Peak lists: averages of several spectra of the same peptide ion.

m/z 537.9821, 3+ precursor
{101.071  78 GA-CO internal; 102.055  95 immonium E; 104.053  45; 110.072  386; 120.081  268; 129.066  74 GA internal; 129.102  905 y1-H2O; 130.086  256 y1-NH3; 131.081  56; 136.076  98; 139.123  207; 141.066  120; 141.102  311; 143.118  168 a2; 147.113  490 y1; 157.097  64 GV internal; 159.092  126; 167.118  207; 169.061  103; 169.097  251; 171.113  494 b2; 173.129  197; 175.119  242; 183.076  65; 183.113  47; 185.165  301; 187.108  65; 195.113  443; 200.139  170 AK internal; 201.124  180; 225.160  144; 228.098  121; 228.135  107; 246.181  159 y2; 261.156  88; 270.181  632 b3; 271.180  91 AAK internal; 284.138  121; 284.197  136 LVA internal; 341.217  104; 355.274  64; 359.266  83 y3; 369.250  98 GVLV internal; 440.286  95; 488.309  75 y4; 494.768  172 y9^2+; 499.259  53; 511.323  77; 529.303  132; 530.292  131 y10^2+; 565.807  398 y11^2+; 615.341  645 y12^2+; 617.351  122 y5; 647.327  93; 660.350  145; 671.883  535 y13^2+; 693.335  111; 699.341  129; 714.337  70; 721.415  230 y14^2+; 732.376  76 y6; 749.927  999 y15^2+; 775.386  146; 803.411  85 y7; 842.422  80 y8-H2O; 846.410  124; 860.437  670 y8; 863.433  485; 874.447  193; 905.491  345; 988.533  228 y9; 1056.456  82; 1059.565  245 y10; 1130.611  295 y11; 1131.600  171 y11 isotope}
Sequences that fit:
1. IGVLVAAKGADEELVK (0.99)
PTMs: none
Calculated mass: 1610.9243 Da
Intensity explained: 58%
Cleavages seen: 15 of 15
From protein: Elongation factor Ts (tsf, P0A6P1)
Location: 152-167
Residues the ladder does not order: none

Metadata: The specimen is from Escherichia coli. Ions fragmented via HCD.